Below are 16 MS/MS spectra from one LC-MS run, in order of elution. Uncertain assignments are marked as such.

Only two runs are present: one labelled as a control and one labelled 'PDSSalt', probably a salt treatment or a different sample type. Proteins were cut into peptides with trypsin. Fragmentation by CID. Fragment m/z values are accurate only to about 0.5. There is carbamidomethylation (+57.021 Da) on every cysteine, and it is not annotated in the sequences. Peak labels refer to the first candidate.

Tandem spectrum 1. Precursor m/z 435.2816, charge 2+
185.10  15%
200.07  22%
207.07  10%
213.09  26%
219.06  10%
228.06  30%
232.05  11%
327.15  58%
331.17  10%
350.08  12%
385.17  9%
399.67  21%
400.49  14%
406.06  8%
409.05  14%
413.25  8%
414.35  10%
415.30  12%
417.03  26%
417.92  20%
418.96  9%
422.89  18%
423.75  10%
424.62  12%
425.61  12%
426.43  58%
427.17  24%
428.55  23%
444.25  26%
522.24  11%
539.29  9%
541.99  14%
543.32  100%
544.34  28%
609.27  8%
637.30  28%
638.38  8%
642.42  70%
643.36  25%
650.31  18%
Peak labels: a2 = 200.07; b2 = 228.06; y2 = 232.05; b3 = 327.15; y3 = 331.17; p-H2O^2+ = 426.43; y4 = 444.25; b5-NH3 = 522.24; b5 = 539.29; y5 = 543.32; y5 iso1 = 544.34; y6 = 642.42; y6 iso1 = 643.36
Possible peptides:
1. NLVVLVGR - 0.99

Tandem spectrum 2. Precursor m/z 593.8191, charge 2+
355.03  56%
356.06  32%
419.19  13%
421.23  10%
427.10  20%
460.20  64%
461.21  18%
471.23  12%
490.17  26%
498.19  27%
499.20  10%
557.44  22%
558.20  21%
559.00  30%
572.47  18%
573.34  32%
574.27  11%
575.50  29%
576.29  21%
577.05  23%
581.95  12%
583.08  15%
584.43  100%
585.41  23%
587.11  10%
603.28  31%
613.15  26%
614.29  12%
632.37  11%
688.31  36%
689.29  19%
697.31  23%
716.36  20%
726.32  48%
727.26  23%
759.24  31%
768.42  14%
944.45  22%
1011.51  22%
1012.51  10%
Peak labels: y3 = 419.19; b4 = 471.23; y4 = 490.17; y5 = 603.28; b6 = 697.31; y6 = 716.36; b7 = 768.42; y8 = 944.45
Possible peptides:
1. LEDLLLADER - 0.99

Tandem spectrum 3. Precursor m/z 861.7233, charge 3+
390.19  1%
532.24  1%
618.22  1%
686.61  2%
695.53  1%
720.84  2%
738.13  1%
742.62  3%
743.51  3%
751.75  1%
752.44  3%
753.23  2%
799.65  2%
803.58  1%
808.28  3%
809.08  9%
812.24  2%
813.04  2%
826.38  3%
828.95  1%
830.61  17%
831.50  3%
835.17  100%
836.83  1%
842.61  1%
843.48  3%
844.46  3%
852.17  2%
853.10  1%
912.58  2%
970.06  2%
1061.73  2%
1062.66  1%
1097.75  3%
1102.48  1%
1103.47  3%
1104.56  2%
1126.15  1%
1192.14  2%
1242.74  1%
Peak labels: b19^2+ = 1097.75
Possible peptides:
1. VTEEEEDEEYLKEEDALAAGGTR - 0.90

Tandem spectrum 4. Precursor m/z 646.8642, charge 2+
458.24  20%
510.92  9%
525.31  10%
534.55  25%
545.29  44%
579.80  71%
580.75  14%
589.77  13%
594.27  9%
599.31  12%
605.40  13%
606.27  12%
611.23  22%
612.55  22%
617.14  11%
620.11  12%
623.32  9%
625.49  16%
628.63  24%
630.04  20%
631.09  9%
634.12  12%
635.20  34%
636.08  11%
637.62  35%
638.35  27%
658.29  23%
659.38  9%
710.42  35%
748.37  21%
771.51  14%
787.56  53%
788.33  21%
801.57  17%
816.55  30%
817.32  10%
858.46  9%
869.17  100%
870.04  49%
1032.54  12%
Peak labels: y4 = 458.24; y5 = 545.29; b6 = 635.20; b6 iso1 = 636.08; p-H2O^2+ = 637.62; y6 = 658.29; y6 iso1 = 659.38; b7 = 748.37; y7 = 771.51; y8 = 858.46; y10 = 1032.54
Possible peptides:
1. FLSSSLLSPVSR - 0.99

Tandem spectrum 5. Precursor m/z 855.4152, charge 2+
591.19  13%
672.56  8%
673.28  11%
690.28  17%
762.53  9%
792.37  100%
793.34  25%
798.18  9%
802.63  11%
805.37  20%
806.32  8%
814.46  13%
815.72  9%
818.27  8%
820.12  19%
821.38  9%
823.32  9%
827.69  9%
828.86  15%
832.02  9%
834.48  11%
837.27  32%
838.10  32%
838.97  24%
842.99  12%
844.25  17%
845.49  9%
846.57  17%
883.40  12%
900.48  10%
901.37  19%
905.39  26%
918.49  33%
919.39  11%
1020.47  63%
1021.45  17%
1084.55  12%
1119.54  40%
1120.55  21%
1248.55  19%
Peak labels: b5 = 591.19; b6-NH3 = 673.28; b6 = 690.28; y7 = 792.37; y7 iso1 = 793.34; b7 = 805.37; b7 iso1 = 806.32; p-H2O^2+ = 846.57; b8-H2O = 900.48; b8-NH3 = 901.37; y8 = 905.39; b8 = 918.49; b8 iso1 = 919.39; y9 = 1020.47; y9 iso1 = 1021.45; y10 = 1119.54; y10 iso1 = 1120.55; y11 = 1248.55
Possible peptides:
1. FSNLEVDLPAM[+15.9949]MAQK - 0.45
2. FSNLEVDLPAMM[+15.9949]AQK - 0.40
The peaks do not settle the modification site.

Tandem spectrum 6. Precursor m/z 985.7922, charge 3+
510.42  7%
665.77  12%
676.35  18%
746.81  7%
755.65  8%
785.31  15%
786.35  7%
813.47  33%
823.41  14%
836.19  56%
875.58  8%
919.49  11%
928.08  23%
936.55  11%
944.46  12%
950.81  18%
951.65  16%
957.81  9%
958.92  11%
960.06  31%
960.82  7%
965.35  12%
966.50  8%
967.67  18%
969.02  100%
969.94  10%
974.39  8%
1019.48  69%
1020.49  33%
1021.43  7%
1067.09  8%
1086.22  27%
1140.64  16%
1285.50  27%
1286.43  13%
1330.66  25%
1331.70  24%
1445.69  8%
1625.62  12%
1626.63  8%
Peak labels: y8^2+ = 510.42; y11^2+ = 665.77; y5 = 676.35; b17-H2O^2+ = 746.81; b17^2+ = 755.65; b8 = 785.31; b8 iso1 = 786.35; b18^2+ = 813.47; y6 = 823.41; y15^2+ = 836.19; b20^2+ = 919.49; b21-H2O^2+ = 960.06; b21^2+ = 969.02; y8 = 1019.48; y8 iso1 = 1020.49; b23^2+ = 1067.09; y21^2+ = 1086.22; b24^2+ = 1140.64; b14 = 1285.50; b14 iso1 = 1286.43; y11 = 1330.66; y11 iso1 = 1331.70; y12 = 1445.69; b18 = 1625.62; b18 iso1 = 1626.63
Possible peptides:
1. GGQDEAARPDGSGSPGADPDVPVFPFWAR - 0.90

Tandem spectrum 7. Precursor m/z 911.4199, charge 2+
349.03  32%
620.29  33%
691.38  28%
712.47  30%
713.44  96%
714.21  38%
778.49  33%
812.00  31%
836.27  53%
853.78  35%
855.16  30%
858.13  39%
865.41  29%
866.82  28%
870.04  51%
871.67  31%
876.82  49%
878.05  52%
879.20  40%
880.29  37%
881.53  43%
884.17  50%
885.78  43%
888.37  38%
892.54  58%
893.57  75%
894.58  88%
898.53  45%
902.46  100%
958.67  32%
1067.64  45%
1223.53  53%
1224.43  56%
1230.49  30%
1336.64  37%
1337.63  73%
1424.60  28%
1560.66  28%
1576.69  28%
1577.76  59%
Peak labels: y3 = 349.03; y6 = 620.29; y7 = 691.38; y10 = 1067.64; y11 = 1230.49; b14 = 1560.66
Possible peptides:
1. SLFEDYFDNAGTISSR - 0.90

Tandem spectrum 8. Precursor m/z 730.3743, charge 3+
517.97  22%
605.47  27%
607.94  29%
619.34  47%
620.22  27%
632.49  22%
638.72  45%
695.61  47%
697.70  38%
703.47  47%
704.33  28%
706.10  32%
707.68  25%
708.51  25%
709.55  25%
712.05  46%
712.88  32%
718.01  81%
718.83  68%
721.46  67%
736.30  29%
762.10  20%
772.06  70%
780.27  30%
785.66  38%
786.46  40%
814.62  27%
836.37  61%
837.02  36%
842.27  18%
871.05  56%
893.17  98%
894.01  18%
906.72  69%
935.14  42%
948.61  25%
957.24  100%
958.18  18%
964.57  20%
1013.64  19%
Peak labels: b4 = 517.97; y10^2+ = 607.94; y12^2+ = 707.68; y13^2+ = 736.30; y14^2+ = 772.06; y6 = 780.27; b14^2+ = 785.66; y15^2+ = 836.37; y7 or y16^2+ = 893.17; y17^2+ = 957.24; y8 = 964.57
Possible peptides:
1. LYQLEAGSIIHALCFSPNR - 0.99

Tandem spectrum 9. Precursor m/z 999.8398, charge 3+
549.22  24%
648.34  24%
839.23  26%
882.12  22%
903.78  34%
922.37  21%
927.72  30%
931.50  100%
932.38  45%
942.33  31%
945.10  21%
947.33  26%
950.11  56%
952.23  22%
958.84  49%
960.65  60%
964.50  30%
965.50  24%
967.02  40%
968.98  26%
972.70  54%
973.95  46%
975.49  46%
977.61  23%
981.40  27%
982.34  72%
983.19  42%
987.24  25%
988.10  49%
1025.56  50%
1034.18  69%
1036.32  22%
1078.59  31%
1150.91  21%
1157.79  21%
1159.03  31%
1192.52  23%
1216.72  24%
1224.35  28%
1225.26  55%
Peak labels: y5 = 549.22; y6 = 648.34; y15^2+ or b15^2+ = 839.23; b16^2+ = 903.78; y9 = 931.50; y9 iso1 = 932.38; b17^2+ = 960.65; b9 = 975.49; b18^2+ = 1034.18; y10 = 1078.59; y11 = 1192.52; b22^2+ = 1225.26
Possible peptides:
1. ILHASDPLQSMQEINQNFPSVVSSLSR - 0.90

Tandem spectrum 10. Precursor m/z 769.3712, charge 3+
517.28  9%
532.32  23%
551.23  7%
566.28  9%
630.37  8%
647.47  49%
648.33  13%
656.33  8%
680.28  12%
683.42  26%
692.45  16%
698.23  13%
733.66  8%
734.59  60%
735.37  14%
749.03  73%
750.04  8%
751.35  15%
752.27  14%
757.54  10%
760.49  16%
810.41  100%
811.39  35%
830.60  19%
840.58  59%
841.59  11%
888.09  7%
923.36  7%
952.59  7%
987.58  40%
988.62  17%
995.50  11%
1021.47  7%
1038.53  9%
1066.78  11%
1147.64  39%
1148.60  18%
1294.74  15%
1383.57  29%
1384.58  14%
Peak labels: y4 = 532.32; b5 = 566.28; y5-NH3 = 630.37; y5 = 647.47; y5 iso1 = 648.33; y11^2+ = 656.33; b13-H2O^2+ = 683.42; b13^2+ = 692.45; b14^2+ = 749.03; y6 = 810.41; y6 iso1 = 811.39; b15^2+ = 830.60; b16^2+ = 888.09; y7 = 923.36; y16^2+ = 952.59; b9 = 995.50; y8-NH3 = 1021.47; y8 = 1038.53; b19^2+ = 1066.78; b13 = 1383.57; b13 iso1 = 1384.58
Possible peptides:
1. AALFYDNSLSGEDIYDPFLR - 0.90

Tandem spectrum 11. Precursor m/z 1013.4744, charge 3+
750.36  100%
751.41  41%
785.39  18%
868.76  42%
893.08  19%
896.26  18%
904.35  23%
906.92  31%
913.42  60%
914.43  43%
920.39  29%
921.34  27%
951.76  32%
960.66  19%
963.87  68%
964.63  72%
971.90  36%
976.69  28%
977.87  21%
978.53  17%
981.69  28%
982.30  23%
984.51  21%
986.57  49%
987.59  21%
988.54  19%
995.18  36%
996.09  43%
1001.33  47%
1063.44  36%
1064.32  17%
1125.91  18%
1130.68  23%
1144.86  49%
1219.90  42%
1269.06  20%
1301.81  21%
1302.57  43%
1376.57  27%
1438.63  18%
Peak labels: y6 = 750.36; y6 iso1 = 751.41; b17^2+ = 906.92; y7 = 913.42; y7 iso1 = 914.43; b18^2+ = 963.87; y8 = 984.51; b10 = 1001.33; b20^2+ = 1063.44; b11 = 1130.68; b21^2+ = 1144.86; y21^2+ = 1219.90; b13 = 1376.57
Possible peptides:
1. TGEVLTDEGVEFVSEYGIEAYPFTTER - 0.90

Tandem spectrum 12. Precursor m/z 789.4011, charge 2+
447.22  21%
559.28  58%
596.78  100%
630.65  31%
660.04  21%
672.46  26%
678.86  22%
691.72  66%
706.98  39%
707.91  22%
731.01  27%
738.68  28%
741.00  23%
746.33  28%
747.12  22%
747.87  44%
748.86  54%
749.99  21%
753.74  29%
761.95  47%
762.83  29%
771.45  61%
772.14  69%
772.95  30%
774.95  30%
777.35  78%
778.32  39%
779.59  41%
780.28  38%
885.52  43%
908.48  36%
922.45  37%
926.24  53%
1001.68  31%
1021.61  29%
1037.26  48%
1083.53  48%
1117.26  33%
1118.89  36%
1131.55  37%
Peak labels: y4 = 447.22; p-H2O^2+ = 780.28; b9 = 1131.55
Possible peptides:
1. FEDWLVDIISGQR - 0.50

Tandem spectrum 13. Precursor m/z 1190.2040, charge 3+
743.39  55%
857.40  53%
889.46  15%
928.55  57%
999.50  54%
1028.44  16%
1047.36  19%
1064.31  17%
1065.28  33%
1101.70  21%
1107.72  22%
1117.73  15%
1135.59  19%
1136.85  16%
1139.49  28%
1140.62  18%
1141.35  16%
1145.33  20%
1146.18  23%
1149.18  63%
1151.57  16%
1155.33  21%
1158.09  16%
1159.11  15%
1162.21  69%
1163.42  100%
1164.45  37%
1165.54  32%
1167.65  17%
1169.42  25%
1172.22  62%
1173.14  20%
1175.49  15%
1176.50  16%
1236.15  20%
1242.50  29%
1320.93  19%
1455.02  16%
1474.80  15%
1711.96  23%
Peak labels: y7 = 743.39; y8 = 857.40; y9 = 928.55; y10 = 999.50; b9 or y21^2+ = 1064.31; y22^2+ = 1146.18; b10 = 1163.42; b10 iso1 = 1164.45; y13 = 1242.50; b24^2+ = 1320.93; b32^2+ = 1711.96
Possible peptides:
1. DAEVYEEDLVDYDEEVENAVDGAAANPSVDVVK - 0.90

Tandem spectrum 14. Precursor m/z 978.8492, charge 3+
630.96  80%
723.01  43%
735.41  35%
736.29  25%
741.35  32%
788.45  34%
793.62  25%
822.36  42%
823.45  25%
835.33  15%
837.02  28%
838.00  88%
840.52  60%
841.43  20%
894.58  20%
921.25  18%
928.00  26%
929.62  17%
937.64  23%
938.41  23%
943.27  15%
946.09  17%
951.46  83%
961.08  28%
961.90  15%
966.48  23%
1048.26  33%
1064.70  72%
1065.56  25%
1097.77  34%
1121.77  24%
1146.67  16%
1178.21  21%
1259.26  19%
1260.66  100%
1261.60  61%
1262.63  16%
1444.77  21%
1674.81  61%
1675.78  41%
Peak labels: y12^2+ = 630.96; b14^2+ = 723.01; y7 = 735.41; b8 = 741.35; b15^2+ = 788.45; y8 = 822.36; y8 iso1 = 823.45; b16^2+ = 838.00; b9 = 840.52; b9 iso1 = 841.43; b10 = 937.64; y9 = 951.46; y19^2+ or b20-H2O^2+ = 1048.26; y10 = 1064.70; y10 iso1 = 1065.56; y20^2+ = 1097.77; y12 = 1260.66; y12 iso1 = 1261.60; b14 = 1444.77; b16 = 1674.81; b16 iso1 = 1675.78
Possible peptides:
1. AGPFVGLVVPNTYEMVPVLESPSFVASK - 0.90

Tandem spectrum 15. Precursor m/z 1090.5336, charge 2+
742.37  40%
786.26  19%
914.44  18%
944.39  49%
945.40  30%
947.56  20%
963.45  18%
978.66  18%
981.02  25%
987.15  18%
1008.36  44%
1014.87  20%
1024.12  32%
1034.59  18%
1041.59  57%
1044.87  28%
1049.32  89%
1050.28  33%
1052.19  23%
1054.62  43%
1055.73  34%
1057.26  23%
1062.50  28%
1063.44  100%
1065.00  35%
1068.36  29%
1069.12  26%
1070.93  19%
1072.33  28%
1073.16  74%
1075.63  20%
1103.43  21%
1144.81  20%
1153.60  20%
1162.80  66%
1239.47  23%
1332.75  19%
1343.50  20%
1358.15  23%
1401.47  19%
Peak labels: y9 = 914.44; y18^2+ = 978.66; a9 = 1068.36; b10 = 1153.60; y14 = 1401.47
Possible peptides:
1. [-17.0265]-QIYDIYGMEGLNSGLELGPK - 0.90

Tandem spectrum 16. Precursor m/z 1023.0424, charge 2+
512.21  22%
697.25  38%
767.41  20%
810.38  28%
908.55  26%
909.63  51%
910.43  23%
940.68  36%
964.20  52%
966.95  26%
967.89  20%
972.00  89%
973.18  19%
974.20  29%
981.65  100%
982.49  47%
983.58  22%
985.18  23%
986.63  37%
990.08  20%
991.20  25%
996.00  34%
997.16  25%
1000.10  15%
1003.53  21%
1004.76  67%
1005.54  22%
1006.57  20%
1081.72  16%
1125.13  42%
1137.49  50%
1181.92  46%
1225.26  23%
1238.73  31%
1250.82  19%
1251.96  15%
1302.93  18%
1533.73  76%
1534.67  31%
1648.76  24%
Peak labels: b5 = 512.21; y5 = 697.25; a8 or y13^2+ = 767.41; y6 = 810.38; b9 = 908.55; y17^2+ = 966.95; b10-H2O = 1003.53; y9 = 1137.49; y10 = 1250.82; y10 iso1 = 1251.96; y13 = 1533.73; y13 iso1 = 1534.67; y14 = 1648.76
Possible peptides:
1. LIVADPDAILDVLTYEER - 0.90